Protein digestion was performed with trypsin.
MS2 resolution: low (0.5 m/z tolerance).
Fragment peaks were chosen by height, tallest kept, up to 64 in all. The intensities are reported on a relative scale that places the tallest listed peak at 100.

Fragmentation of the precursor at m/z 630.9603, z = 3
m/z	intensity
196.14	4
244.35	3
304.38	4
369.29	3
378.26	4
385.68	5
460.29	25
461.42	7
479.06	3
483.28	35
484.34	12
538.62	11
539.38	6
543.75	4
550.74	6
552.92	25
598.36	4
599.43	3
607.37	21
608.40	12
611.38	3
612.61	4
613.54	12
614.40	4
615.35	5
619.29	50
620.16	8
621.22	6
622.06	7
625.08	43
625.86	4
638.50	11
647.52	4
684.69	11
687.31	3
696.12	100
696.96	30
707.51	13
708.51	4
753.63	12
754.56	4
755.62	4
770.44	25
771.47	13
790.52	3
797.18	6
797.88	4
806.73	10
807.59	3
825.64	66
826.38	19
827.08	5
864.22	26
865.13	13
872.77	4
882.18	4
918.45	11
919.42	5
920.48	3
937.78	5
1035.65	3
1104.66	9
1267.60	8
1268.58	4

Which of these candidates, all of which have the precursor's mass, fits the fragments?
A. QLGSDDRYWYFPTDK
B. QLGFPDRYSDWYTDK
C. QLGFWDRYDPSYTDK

Answer: A
Per candidate, the matched b and y ions number 13 for A, 7 for B and 5 for C.

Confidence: high, 99%
Peak identities:
mz,ion
460.29,y_4
607.37,y_5
304.38,y_5^2
770.44,y_6
479.06,y_7^2
638.50,y_9^2
696.12,y_10^2
753.63,y_11^2
797.18,y_12^2
825.64,y_13^2
882.18,y_14^2
369.29,b_4-NH3
483.28,b_5-H2O
598.36,b_6-H2O
918.45,b_8-NH3
1267.60,b_10-NH3
707.51,b_11-H2O^2
625.08,parent-H2O^3
461.42,y_4 iso1
484.34,b_5-H2O iso1
771.47,y_6 iso1
919.42,b_8-NH3 iso1
1268.58,b_10-NH3 iso1